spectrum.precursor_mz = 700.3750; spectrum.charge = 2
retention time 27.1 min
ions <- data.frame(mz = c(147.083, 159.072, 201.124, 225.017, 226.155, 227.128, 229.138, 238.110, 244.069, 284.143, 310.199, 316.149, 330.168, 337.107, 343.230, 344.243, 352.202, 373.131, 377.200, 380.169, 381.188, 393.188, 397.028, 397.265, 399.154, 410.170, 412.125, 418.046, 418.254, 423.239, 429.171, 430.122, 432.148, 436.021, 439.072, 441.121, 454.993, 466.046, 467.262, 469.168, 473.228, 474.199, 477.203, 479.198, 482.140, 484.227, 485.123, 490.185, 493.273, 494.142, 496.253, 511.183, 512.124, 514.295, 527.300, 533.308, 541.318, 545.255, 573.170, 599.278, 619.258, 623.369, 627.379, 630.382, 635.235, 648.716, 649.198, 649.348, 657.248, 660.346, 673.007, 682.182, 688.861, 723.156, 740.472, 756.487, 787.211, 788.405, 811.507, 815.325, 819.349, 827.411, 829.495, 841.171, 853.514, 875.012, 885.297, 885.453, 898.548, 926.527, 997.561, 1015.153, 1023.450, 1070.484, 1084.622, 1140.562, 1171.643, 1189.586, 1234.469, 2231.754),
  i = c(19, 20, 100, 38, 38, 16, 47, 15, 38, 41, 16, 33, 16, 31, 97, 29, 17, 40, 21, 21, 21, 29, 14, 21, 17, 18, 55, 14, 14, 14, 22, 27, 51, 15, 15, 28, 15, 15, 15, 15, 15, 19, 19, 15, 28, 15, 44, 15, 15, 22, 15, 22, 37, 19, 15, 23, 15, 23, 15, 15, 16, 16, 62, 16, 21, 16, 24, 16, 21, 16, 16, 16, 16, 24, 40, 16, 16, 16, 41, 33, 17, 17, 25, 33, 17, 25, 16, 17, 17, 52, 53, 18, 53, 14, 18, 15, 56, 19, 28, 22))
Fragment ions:
ion	m/z
a2+	201.124
b3+	316.149
y3+	343.230
y5+	514.295
y6+	627.379
y7+	740.472
y8+	811.507
y9+	926.527
y10+	997.561
y12+	1171.643
Potential peptides: {"DLSSADAILGNPKV": "99%"}
Molecular formula: C60H102N16O22; Theoretical neutral mass: 1398.7355 Da; Precursor mass error: -0.0 ppm; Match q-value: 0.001; Source protein: Hemoglobin fetal subunit beta (P02081); Position in protein: 46-59; Precursor neutral mass: 1398.735 Da

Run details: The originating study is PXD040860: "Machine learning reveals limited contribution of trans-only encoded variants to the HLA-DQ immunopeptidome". Taxon: Homo sapiens. Sample conditions: run type: fraction series; strain: IHW09052; material: HLA-homozygous B lymphoblastoid cells; medium: RPMI with 15% fetal bovine serum and sodium pyruvate; extract: HLA-DQ-bound peptides (SPVL3 antibody affinity eluate); fraction: RP-HPLC fraction 21. There was no protease digestion in this experiment. Analysis was carried out on TripleTOF 5600.